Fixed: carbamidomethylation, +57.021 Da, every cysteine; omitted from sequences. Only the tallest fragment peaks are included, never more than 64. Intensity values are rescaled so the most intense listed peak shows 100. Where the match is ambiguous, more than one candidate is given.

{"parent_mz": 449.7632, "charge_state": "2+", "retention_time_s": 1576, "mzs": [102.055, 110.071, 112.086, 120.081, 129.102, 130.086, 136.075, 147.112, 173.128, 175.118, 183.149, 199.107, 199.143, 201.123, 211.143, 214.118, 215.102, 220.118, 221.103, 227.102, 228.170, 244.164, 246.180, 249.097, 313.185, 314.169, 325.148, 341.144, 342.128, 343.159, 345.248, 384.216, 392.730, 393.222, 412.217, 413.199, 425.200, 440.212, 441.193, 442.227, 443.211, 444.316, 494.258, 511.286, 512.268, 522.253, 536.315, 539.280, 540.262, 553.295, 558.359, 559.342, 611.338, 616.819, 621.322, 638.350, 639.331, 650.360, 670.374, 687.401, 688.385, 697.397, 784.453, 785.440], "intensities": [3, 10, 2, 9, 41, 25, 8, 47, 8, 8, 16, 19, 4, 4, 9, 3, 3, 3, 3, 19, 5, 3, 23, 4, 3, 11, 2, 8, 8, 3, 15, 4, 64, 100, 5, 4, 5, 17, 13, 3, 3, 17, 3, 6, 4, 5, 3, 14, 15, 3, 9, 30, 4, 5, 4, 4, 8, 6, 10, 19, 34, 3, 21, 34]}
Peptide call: LPEN[+0.9840]VVVK
Estimated probability: 95%
Mods: deamidation on N4; Mass error: -5.9 ppm; Explained intensity: 64%; Bond coverage: 7 of 7; Neutral mass: 897.512 Da
Peak annotations:
102.055: imm(E)
129.102: y1-H2O
130.086: y1-NH3
147.112: y1
183.149: a2
199.107: int(PE-CO)
199.143: int(VV)
211.143: b2
215.102: int(N[+0.9840]V)
227.102: int(PE)
228.170: y2-H2O
246.180: y2
314.169: int(N[+0.9840]VV)
342.128: int(PEN[+0.9840])
345.248: y3
384.216: y7-H2O^2
393.222: y7^2
441.193: int(PEN[+0.9840]V)
443.211: int(EN[+0.9840]VV)
444.316: y4
540.262: int(PEN[+0.9840]VV)
559.342: y5
639.331: int(PEN[+0.9840]VVV)
670.374: y6-H2O
688.385: y6
785.440: y7

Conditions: Digestion of the proteins employed trypsin. Which instrument? Q Exactive HF-X.